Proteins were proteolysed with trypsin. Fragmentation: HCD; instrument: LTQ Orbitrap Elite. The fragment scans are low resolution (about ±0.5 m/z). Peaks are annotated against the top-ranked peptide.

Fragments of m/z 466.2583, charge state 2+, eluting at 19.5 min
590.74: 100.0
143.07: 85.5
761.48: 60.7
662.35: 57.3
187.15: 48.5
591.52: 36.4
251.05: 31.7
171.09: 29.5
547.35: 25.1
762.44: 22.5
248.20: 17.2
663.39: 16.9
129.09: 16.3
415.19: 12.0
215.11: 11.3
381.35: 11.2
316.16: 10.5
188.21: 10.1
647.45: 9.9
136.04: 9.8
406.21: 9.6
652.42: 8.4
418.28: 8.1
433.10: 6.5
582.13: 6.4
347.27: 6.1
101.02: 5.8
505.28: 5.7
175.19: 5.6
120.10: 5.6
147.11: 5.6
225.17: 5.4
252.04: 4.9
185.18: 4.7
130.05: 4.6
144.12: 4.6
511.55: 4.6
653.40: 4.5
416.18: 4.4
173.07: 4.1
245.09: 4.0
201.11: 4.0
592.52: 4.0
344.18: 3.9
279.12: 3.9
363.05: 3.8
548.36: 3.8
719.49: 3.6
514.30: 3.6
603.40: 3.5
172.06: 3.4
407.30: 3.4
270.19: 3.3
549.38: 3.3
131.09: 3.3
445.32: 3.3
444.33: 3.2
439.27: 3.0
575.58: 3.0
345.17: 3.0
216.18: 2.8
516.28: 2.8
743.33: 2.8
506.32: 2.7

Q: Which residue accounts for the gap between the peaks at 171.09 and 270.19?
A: Difference 99.10, in line with valine (V) (residue mass 99.07).

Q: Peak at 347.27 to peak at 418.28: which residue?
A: The interval measures 71.01 and matches alanine (A), residue mass 71.04.

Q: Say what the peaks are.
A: y1 at 147.11, y2 at 248.20, y3 at 347.27, y4 at 418.28, y5 at 547.35, y6 at 662.35, y7 at 761.48, y7(2+) at 381.35, b2 at 171.09, b3 at 270.19, b5 at 514.30, y1-H2O at 129.09, y7-H2O at 743.33, a2 at 143.07, y5 13C at 548.36, y6 13C at 663.39, y7 13C at 762.44

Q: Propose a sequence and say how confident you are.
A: GLVDEAVTK - 99%